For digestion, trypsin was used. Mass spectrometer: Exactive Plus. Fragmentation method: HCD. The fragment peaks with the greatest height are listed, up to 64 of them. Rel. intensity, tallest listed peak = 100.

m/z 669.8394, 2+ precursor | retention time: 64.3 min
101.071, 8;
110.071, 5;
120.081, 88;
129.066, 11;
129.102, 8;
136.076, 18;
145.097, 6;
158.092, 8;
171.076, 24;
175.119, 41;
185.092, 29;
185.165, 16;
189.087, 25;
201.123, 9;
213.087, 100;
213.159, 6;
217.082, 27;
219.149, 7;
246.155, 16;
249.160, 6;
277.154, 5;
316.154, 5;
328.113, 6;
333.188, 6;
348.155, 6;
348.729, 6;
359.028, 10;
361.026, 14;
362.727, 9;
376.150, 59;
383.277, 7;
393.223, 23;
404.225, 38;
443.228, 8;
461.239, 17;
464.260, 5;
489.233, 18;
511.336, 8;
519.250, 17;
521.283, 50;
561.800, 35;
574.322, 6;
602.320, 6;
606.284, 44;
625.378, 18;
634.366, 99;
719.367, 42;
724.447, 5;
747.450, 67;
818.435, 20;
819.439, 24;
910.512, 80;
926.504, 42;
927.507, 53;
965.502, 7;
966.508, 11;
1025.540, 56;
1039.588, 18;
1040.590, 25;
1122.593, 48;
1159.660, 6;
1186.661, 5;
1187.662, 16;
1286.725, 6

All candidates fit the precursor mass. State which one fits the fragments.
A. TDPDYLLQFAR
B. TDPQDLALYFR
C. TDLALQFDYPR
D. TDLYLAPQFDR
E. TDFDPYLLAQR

Answer: A
Matching the b and y ions to the spectrum gives 11 for A, 5 for B, 4 for C, 4 for D and 4 for E.

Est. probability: 99%
Peaks accounted for: 213.087 -> internal-DP, 634.366 -> y5+, 120.081 -> imm(F), 910.512 -> y7+, 747.450 -> y6+, 376.150 -> internal-PDY, 1025.540 -> y8+, 521.283 -> y4+, 1122.593 -> y9+, 175.119 -> y1+, 561.800 -> y9++, 185.092 -> internal-DP-CO, 217.082 -> b2+, 189.087 -> a2+, 393.223 -> y3+, 136.076 -> imm(Y), 489.233 -> internal-PDYL, 246.155 -> y2+, 101.071 -> imm(Q), 158.092 -> y1-NH3+, 602.320 -> internal-PDYLL, 328.113 -> internal-DPD, 249.160 -> internal-YL-CO, 277.154 -> internal-YL